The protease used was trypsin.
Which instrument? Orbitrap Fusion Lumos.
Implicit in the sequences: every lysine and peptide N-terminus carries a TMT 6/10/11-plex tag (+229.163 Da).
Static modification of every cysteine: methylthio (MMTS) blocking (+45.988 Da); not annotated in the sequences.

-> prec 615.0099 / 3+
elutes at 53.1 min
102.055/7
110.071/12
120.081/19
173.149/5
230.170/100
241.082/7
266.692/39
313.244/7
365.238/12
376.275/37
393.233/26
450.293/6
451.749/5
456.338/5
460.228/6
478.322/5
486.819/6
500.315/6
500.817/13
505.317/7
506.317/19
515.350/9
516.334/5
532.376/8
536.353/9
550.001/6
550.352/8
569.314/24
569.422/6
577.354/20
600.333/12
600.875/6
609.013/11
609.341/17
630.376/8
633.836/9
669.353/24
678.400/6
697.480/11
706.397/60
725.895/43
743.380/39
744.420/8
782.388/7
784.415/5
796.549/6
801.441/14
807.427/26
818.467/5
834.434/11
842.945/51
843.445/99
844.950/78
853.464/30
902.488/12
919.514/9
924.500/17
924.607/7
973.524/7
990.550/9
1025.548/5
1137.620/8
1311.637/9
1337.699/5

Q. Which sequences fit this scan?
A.
1. YLAEFATGNDRK, 99%

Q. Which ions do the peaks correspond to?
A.
376.275,y1
532.376,y2
266.692,y2(2+)
818.467,y5
919.514,y6
990.550,y7
1137.620,y8
569.314,y8(2+)
633.836,y9(2+)
1337.699,y10
669.353,y10(2+)
725.895,y11(2+)
393.233,b1
506.317,b2
577.354,b3
706.397,b4
853.464,b5
924.500,b6
1025.548,b7
1311.637,b10
515.350,y2-NH3
630.376,y3-NH3
744.420,y4-NH3
801.441,y5-NH3
902.488,y6-NH3
451.749,y6-NH3(2+)
973.524,y7-NH3
365.238,a1
478.322,a2
678.400,a4
102.055,E immonium
120.081,F immonium
230.170,cleaved tag

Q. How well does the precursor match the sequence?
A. Error +2.0 ppm vs. calculated m/z 615.0087.

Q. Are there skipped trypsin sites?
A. The chain stayed uncut after R11, which makes 1.

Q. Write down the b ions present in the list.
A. b1, b2, b3, b4, b5, b6, b7 and b10.

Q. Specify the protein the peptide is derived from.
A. 14-3-3 protein epsilon (Ywhae, P62259), residues 131 to 142.